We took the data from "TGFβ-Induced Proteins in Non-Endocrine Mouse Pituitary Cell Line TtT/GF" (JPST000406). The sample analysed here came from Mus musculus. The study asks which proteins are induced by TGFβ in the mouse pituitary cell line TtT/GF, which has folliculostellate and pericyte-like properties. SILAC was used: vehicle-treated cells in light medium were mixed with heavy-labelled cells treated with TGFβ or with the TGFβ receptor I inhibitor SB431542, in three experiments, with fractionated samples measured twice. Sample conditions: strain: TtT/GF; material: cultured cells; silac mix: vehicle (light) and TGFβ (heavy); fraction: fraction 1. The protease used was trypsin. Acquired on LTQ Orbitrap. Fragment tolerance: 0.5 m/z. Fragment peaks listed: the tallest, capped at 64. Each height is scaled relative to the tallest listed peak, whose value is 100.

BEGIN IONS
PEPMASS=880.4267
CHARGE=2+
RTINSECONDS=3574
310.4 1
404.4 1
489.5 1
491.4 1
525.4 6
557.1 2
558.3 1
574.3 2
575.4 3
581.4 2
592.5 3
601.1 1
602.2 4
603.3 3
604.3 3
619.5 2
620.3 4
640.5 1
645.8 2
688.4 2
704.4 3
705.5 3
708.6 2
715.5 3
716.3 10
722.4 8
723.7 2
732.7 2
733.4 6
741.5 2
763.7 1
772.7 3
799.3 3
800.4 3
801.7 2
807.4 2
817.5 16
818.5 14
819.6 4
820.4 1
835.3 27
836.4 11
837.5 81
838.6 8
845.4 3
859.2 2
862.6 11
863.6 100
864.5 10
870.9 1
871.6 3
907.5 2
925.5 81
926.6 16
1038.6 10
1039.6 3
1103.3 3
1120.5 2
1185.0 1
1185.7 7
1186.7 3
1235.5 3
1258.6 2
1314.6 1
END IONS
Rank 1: TDQTEFIPSTDPFQK(+6), very strong
Elemental formula: C72[13C]6H116N18O28; Monoisotopic mass: 1758.8408 Da; Error: -1.1 ppm; Share of listed intensity explained: 40%; Source protein: Coiled-coil domain-containing protein 134 (Ccdc134, Q8C7V8); Protein positions: 184-198; Species: Mus musculus; Residues the ladder does not order: T1-D2, Q3-E5, P8-S9, P12-K15
Peak assignments:
- y4, 525.4
- b5, 575.4
- y5, 640.5
- b6-H2O, 704.4
- b6-NH3, 705.5
- b6, 722.4
- y6, 741.5
- y13++, 772.7
- b7-H2O, 817.5
- b7, 835.3
- b7 13C, 836.4
- prec-H2O++, 871.6
- y8, 925.5
- y8 13C, 926.6
- y9, 1038.6
- y9 13C, 1039.6
- b10, 1120.5
- y10, 1185.7
- y10 13C, 1186.7
- b11, 1235.5